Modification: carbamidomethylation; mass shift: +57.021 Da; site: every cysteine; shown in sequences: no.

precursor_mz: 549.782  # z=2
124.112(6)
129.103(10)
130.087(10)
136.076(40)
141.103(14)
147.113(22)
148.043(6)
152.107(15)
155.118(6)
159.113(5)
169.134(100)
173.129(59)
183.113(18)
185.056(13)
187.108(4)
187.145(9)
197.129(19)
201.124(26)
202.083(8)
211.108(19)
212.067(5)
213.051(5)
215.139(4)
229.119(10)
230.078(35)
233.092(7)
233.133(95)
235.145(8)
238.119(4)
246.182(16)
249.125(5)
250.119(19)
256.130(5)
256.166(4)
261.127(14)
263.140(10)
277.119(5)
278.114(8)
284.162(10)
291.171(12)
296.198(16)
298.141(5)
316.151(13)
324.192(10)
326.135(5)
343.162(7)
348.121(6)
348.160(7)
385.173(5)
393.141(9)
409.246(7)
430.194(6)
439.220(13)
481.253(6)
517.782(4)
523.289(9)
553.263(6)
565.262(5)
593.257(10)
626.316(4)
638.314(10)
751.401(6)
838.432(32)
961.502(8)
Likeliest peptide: M(+15.99)ISLDNYVK (high, 99%)
Chemical formula: C48H79N11O16S
Theoretical neutral mass: 1097.5427 Da
Explained intensity: 40%
Measured neutral mass: 1097.549 Da
Residues whose order the peaks leave open: M1-I2
Fragment assignments: {"129.103": "y1-H2O", "130.087": "y1-NH3", "136.076": "Y immonium", "147.113": "y1", "197.129": "b2-CH4SO", "233.133": "a2", "246.182": "y2", "261.127": "b2", "284.162": "b3-CH4SO", "298.141": "int. SLD-H2O", "316.151": "int. SLD", "343.162": "int. LDN", "348.160": "b3", "393.141": "int. DNY", "409.246": "y3", "430.194": "int. SLDN", "517.782": "prec-CH4SO++", "523.289": "y4", "626.316": "b6-CH4SO", "638.314": "y5", "751.401": "y6", "838.432": "y7"}

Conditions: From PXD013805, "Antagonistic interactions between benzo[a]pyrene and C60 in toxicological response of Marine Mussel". The sample was obtained from Mytilus galloprovincialis. Marine mussels were exposed for 3 days to benzo[a]pyrene, fullerene (nC60) or mixtures of benzo[a]pyrene with 1 mg/L nC60, against a DMSO vehicle control, to study the interaction of the two contaminants. Label-free shotgun proteomics of digestive gland tissue (3 pooled mussels per replicate) was used alongside DNA damage biomarkers and chemical uptake measurements. Sample conditions: material: digestive gland. Digested with trypsin. Acquisition was done on LTQ Orbitrap Velos.